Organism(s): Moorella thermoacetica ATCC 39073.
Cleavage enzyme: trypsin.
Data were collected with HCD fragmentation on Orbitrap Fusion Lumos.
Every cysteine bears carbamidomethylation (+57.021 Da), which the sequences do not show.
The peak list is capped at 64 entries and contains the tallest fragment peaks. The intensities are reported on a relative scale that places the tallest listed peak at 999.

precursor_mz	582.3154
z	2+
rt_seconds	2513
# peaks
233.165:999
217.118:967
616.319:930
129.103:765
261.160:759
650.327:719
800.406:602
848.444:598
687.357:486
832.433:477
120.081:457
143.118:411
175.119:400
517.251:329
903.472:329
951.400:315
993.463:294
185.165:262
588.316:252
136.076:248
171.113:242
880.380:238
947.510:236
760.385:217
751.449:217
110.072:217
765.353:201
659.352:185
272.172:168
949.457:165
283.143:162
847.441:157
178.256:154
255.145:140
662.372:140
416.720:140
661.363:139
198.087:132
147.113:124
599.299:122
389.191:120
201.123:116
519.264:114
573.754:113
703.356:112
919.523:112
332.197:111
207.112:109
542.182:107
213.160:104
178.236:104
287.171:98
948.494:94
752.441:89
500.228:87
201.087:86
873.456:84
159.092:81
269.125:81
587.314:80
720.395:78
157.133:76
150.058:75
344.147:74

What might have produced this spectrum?
FLAPGPHQVPT
Match probability: 99%
Alternative assignments: none found

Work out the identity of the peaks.
Imm-H (110.07); Imm-F (120.08); y2 (217.12); a2 (233.17); b2 (261.16); b3 (332.20); internal-PGPH (389.19); y8++ (416.72); internal-PGPHQ (517.25); internal-PGPHQV (616.32); y8 (832.43); b8 (848.44); y9 (903.47); b9 (947.51)

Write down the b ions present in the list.
b2, b3, b8 and b9.

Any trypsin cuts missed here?
Missed sites: 0.

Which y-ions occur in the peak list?
y2, y8 and y9.

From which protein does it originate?
Glycine--tRNA ligase beta subunit (glyS, Q2RKV5), residues 190 to 200 (not unique: other genes encoding it, 1).